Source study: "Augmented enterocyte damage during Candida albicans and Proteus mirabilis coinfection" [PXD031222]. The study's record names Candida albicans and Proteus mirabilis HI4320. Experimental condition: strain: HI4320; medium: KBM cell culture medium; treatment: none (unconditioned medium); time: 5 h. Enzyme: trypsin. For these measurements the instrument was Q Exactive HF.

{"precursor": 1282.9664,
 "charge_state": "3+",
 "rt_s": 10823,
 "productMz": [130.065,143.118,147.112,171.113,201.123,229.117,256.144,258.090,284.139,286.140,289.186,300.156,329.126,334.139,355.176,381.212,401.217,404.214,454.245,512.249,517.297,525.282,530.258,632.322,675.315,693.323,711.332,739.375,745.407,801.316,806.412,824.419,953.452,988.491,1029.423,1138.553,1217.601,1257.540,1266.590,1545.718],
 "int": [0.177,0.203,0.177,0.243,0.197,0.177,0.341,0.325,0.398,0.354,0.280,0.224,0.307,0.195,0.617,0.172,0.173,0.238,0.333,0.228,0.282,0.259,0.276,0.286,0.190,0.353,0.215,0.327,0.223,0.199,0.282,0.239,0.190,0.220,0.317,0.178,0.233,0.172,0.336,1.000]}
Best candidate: EFGLTYLEGQQPWAVAVDIALPC[Carbamidomethyl]ATQNELDLDAAK (90%)
Modified residues: carbamidomethylation on C23
Elemental formula: C172H264N42O56S
Monoisotopic mass: 3845.8822 Da
Intensity explained: 81%
Neutral mass: 3845.877 Da
Order taken from the database: E1-G3, L4-Y6, G9-Q11, P12-L21, P22-A24, T25-Q26, N27-E28
Annotated peaks:
m/z 143.118: internal-GL-CO
m/z 147.112: y(1)
m/z 171.113: internal-GL
m/z 201.123: y(2)-NH3
m/z 229.117: internal-DI
m/z 256.144: internal-PW-CO
m/z 258.090: internal-PC[Carbamidomethyl]
m/z 284.139: internal-PW
m/z 286.140: internal-AVD
m/z 289.186: y(3)
m/z 300.156: internal-LEG
m/z 329.126: internal-PC[Carbamidomethyl]A
m/z 334.139: b(3)
m/z 355.176: internal-PWA
m/z 404.214: y(4)
m/z 454.245: internal-PWAV
m/z 517.297: y(5)
m/z 525.282: internal-PWAVA
m/z 530.258: b(5)-H2O
m/z 632.322: y(6)
m/z 693.323: b(6)-H2O
m/z 711.332: b(6)
m/z 745.407: y(7)
m/z 806.412: b(7)-H2O
m/z 824.419: b(7)
m/z 953.452: b(8)
m/z 988.491: y(9)
m/z 1217.601: y(11)
m/z 1266.590: b(11)
m/z 1545.718: y(14)